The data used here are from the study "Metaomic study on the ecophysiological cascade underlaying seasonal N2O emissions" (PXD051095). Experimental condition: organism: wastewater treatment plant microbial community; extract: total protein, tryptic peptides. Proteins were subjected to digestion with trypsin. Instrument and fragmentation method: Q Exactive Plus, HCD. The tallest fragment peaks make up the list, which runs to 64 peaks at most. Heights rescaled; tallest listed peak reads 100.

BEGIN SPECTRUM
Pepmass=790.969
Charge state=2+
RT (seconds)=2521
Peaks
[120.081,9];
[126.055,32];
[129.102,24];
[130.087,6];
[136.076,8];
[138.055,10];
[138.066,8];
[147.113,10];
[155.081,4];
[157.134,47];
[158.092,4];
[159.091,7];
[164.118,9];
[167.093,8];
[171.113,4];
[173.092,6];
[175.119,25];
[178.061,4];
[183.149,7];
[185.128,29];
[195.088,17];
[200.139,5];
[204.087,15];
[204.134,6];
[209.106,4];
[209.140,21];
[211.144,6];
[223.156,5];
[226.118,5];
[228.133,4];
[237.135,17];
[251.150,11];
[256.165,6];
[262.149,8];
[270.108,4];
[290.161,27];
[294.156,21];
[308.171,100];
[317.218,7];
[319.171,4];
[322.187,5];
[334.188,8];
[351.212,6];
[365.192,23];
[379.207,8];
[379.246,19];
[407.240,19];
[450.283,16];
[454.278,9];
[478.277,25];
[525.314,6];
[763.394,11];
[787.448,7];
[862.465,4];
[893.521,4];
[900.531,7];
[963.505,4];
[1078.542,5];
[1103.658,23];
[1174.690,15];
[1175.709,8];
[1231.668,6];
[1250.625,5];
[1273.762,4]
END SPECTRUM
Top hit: IGHVAPLTGPIAHLGK
Certainty: 99%
Modified residues: none
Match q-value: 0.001
Order taken from the database: I1-G2, P6-L7, T8-I11
Fragment ions:
y(1) 147.113
y(2) 204.134
y(3) 317.218
y(4) 454.278
y(5) 525.314
y(9) 893.521
y(11) 1103.658
y(12) 1174.690
y(13) 1273.762
b(2) 171.113
b(3) 308.171
b(4) 407.240
b(5) 478.277
y(1)-H2O 129.102
y(1)-NH3 130.087
b(3)-H2O 290.161
a(4) 379.246
a(5) 450.283
internal GHV 294.156
internal IAH 322.187
internal GHVA 365.192
internal AHLG 379.207